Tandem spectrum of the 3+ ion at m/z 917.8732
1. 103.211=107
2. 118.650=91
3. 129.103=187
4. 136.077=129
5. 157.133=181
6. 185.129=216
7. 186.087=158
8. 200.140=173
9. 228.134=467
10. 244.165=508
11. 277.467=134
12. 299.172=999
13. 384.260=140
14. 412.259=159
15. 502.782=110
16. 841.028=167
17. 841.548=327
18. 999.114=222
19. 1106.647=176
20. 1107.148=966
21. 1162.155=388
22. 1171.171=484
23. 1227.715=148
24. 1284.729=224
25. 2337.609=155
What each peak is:
1106.647 y20^2+
185.129 b2
299.172 b3
412.259 b4
129.103 y1-H2O
1162.155 y21-NH3^2+
157.133 a2
384.260 a4
Top candidate: IANLQTDLSDGLRLIALLEVLSQKK (60%)
Neutral mass: 2750.598 Da

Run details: The sample under study is from Homo sapiens. Sample conditions: run type: fraction series; material: kidney cortex biopsy, pooled; fraction: gel slice 04. enzyme=trypsin. For these measurements the instrument was Q Exactive HF.